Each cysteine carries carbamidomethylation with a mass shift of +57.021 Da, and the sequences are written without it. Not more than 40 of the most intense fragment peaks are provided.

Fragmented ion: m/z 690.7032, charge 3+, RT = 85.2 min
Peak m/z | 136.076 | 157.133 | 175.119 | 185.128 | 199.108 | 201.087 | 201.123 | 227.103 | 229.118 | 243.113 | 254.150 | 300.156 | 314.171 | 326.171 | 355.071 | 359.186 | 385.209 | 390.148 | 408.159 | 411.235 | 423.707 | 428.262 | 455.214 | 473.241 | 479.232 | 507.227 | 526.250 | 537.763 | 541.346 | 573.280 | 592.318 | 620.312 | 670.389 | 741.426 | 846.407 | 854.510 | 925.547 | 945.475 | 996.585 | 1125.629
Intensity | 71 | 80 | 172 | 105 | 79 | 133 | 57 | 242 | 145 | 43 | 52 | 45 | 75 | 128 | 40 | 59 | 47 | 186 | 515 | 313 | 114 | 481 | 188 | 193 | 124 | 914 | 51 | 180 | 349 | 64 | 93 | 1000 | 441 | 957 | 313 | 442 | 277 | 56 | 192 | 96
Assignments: 157.133: internal-AL-CO | 175.119: y(1) | 185.128: internal-AL | 199.108: internal-PE-CO | 201.087: internal-EA | 201.123: internal-EV-CO | 227.103: internal-PE | 229.118: internal-EV | 254.150: internal-PGV | 300.156: internal-VEA | 314.171: internal-LAE | 326.171: internal-PEV | 385.209: internal-EAAL | 390.148: b(3)-H2O | 408.159: b(3) | 411.235: y(4)-NH3 | 428.262: y(4) | 455.214: internal-PEVE | 479.232: a(4) | 507.227: b(4) | 526.250: internal-PEVEA | 541.346: y(5) | 592.318: a(5) | 620.312: b(5) | 670.389: y(6) | 741.426: y(7) | 846.407: b(7) | 854.510: y(8) | 925.547: y(9) | 945.475: b(8) | 996.585: y(10) | 1125.629: y(11)
Sequence: (ac)-FSMVLPEVEAALAEIPGVR, confident
PTMs: acetylation on the N-terminus
Chemical formula: C94H152N22O28S
Calculated monoisotopic mass: 2069.0867 Da
Backbone bonds with an ion: 13 of 18
Species: Homo sapiens
Measured neutral mass: 2069.088 Da
Stretches of unproven order: F1-M3, P6-E7, P16-V18

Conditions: The sample analysed here came from Homo sapiens. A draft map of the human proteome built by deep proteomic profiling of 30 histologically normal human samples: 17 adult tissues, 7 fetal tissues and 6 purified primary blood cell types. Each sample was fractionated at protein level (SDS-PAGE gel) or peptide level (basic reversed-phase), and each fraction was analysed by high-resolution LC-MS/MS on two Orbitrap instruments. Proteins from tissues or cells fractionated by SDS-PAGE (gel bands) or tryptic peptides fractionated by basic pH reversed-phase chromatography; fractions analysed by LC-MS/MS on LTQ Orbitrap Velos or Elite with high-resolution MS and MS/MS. Conditions of this sample: clinical group: histologically normal; time: fetal; material: heart; extract: SDS-PAGE gel protein fractionation; method: gel fractionation, LTQ Orbitrap Velos; fraction: 19. The digesting enzyme was trypsin. The technique used to fragment the peptides was HCD.